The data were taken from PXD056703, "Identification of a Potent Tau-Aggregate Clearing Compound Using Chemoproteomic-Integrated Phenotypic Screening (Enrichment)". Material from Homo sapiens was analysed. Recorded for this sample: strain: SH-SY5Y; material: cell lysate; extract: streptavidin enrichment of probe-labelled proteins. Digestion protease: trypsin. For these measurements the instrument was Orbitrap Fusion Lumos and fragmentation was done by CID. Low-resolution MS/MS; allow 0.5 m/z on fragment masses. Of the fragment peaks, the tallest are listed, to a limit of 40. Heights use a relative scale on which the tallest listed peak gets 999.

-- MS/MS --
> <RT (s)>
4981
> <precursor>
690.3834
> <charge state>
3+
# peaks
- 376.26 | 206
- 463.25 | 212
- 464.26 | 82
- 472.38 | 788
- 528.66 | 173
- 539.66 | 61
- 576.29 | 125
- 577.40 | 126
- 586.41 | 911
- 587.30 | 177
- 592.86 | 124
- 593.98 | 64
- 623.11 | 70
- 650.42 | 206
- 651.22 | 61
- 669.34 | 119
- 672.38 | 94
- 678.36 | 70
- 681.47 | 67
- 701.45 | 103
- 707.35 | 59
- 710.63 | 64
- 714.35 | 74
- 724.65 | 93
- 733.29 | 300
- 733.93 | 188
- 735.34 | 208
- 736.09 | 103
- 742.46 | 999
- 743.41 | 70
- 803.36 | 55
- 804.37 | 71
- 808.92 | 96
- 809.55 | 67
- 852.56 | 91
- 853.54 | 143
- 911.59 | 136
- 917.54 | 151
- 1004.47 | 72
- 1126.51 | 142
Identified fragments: 376.26 (y1) | 586.41 (y3) | 592.86 (y6^2) | 650.42 (y7^2) | 707.35 (y8^2) | 735.34 (y9^2) | 808.92 (y10^2) | 539.66 (y10^3) | 623.11 (y12^3) | 1126.51 (b10) | 742.46 (b11^2) | 733.29 (b11-H2O^2) | 472.38 (y4^2 or y2-NH3) | 587.30 (y3 13C)
Ranking:
1. SDSYM(ox)GLDQIK(tmt)PLK(tmt)	99%
PTMs: oxidation on M5, a TMT 6/10/11-plex tag on K11 and a TMT 6/10/11-plex tag on K14
Error: +0.2 ppm
Cleavages seen: 9 of 13
Measured neutral mass: 2068.128 Da
Order not fixed by the main ion series: S1-D2, S3-Y4, Q9-I10, P12-L13